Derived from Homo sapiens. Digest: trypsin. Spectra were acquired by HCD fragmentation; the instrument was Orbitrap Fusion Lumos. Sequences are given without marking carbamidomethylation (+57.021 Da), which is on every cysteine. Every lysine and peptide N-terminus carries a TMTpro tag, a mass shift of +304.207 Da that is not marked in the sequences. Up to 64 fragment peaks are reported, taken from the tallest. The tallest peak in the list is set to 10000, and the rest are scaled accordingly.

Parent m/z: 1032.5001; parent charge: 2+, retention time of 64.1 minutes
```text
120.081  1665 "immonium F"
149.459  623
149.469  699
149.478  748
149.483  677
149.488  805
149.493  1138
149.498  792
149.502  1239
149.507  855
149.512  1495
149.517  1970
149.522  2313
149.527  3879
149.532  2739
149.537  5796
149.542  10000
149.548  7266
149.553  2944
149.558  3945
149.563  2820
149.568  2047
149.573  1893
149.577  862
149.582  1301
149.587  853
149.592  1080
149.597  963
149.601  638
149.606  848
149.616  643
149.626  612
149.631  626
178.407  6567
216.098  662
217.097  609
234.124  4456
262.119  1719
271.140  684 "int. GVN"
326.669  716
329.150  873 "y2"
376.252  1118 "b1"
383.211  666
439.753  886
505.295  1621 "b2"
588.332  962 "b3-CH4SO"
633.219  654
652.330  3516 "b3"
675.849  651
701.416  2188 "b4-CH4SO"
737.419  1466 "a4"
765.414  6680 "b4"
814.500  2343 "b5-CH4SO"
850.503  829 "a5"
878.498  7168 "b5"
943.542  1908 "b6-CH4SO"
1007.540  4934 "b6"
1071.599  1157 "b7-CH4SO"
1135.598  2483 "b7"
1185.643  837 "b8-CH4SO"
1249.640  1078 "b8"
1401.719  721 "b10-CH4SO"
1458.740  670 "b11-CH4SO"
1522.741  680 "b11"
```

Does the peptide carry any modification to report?
Yes. The peptide carries the following: oxidation on M3.

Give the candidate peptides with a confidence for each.
AEM[+15.9949]IIEQNTDGVNFY
Assignment confidence: 0.99

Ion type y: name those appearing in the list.
y2.

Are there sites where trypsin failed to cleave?
Count: 0.